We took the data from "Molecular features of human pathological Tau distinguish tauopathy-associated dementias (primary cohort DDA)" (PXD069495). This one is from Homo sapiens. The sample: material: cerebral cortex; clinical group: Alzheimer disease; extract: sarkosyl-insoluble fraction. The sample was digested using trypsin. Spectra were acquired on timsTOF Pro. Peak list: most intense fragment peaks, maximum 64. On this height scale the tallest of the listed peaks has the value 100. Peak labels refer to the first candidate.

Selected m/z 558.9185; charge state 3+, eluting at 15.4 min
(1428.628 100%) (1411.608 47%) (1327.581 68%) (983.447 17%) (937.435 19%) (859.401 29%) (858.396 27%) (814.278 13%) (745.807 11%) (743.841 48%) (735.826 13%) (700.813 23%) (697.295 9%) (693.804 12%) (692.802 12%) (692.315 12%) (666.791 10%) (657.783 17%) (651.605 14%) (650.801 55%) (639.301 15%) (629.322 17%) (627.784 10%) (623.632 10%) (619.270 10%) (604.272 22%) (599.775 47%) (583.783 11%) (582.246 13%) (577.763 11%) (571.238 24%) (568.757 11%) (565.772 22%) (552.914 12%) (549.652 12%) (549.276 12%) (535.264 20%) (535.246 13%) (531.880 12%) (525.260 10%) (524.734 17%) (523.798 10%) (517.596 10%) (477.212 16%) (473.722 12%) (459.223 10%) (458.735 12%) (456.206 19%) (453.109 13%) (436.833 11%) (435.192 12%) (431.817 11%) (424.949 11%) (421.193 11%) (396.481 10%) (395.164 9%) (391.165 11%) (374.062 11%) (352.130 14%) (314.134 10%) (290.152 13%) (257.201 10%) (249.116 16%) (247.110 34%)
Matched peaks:
ion	m/z
y2	247.110
b2	257.201
b5	629.322
b8	858.396
b10++	535.246
b11++	599.775
b12	1327.581
b13	1428.628
b8-NH3++	421.193
b9-H2O	937.435
b13-NH3	1411.608
precursor-H2O+++	552.914
internal PNEET	571.238
b8 iso1	859.401
Ranked matches: {"KKEQDGGDPNEETPM": "99%"}
Formula: C67H107N19O29S
Monoisotopic mass: 1673.7203 Da
Matched intensity: 39%
Backbone bonds with an ion: 7 of 14
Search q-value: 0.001
Protein match: P2Y purinoceptor 12 (P2RY12, Q9H244)
Organism: Homo sapiens
Precursor neutral mass: 1673.734 Da